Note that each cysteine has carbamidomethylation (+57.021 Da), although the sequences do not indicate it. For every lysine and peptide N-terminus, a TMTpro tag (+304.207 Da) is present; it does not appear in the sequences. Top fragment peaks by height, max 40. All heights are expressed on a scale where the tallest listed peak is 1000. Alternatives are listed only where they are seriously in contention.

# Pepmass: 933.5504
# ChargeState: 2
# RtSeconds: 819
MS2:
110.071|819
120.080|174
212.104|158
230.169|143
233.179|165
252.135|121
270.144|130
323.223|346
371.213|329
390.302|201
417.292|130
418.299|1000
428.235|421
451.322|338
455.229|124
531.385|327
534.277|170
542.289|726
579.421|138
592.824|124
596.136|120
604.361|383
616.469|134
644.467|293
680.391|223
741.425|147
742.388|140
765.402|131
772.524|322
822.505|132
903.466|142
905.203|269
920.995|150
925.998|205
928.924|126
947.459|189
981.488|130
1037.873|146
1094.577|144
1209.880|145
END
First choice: LIIQIWDNDK
Posterior probability: 0.99
Calculated monoisotopic mass: 1865.0908 Da
Precursor error: -2.4 ppm
Share of listed intensity explained: 32%
Bond coverage: 7 of 9
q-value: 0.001
Protein match: Myoferlin (MYOF, Q9NZM1)
Position in protein: 1883-1892
Organism: Homo sapiens
Order not fixed by the main ion series: W6-D7, N8-D9
Assigned peaks: a1 at 390.302; b1 at 418.299; y1 at 451.322; b2 at 531.385; a3 at 616.469; b3 at 644.467; y3 at 680.391; b4 at 772.524; y5 at 981.488; y6 at 1094.577

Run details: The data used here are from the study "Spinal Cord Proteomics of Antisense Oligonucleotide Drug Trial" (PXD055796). Sample origin: Homo sapiens. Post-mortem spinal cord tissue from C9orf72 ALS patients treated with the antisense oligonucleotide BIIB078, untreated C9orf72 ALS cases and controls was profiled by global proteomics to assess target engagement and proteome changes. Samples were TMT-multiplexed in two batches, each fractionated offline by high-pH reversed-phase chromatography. Experimental condition: run type: fraction series; material: spinal cord tissue; extract: high-pH reversed-phase peptide fraction; fraction: 24. Peptides were generated by digestion with trypsin. The instrument was Orbitrap Astral, and the fragmentation method was HCD.